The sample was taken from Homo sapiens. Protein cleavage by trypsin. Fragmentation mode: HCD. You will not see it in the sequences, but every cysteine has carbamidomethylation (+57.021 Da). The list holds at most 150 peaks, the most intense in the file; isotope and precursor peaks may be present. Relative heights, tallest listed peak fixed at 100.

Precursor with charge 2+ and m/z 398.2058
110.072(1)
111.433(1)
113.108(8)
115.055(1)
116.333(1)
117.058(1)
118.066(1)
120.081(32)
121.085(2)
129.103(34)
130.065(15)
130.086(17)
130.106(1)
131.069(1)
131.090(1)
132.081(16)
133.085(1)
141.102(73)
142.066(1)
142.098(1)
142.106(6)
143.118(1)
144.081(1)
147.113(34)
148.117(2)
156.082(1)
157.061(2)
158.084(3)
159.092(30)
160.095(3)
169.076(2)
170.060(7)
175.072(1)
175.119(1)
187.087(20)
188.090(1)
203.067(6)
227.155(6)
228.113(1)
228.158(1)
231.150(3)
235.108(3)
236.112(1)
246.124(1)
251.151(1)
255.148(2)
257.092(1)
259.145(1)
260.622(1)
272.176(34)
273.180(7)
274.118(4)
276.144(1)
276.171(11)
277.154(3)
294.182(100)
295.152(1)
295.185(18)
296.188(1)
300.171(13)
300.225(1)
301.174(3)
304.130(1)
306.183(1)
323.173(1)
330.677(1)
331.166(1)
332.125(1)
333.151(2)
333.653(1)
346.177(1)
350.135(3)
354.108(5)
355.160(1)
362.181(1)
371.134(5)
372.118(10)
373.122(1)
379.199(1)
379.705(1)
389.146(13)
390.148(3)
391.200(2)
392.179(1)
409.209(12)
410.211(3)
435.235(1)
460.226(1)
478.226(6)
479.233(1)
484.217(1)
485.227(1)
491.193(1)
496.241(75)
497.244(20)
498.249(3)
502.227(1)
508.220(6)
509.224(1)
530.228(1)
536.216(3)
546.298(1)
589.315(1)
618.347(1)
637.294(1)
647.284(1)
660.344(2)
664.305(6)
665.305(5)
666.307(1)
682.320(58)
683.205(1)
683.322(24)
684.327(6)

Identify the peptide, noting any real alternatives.
LWSDFK
Confidence: 99%

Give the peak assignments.
147.113	y1
294.182	y2
409.209	y3
496.241	y4
682.320	y5
300.171	b2
502.227	b4
129.103	y1-H2O
130.086	y1-NH3
276.171	y2-H2O
277.154	y2-NH3
391.200	y3-H2O
392.179	y3-NH3
478.226	y4-H2O
664.305	y5-H2O
333.151	y5-NH3++
484.217	b4-H2O
272.176	a2
175.072	internal-SD-CO
203.067	internal-SD
246.124	internal-WS-CO
274.118	internal-WS
332.125	internal-SDF-H2O
350.135	internal-SDF
371.134	internal-WSD-H2O
389.146	internal-WSD
536.216	internal-WSDF
120.081	imm. F
159.092	imm. W
121.085	imm. F isotope
130.106	y1-H2O isotope
131.090	y1-NH3 isotope
148.117	y1 isotope
160.095	imm. W isotope
273.180	a2 isotope
295.185	y2 isotope
296.188	y2 2nd isotope
301.174	b2 isotope
333.653	y5-NH3++ isotope
390.148	internal-WSD isotope
410.211	y3 isotope
479.233	y4-H2O isotope
497.244	y4 isotope
498.249	y4 2nd isotope
665.305	y5-H2O isotope
666.307	y5-H2O 2nd isotope
683.322	y5 isotope
684.327	y5 2nd isotope

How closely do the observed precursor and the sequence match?
Calculated m/z: 398.2054; error: +1.0 ppm.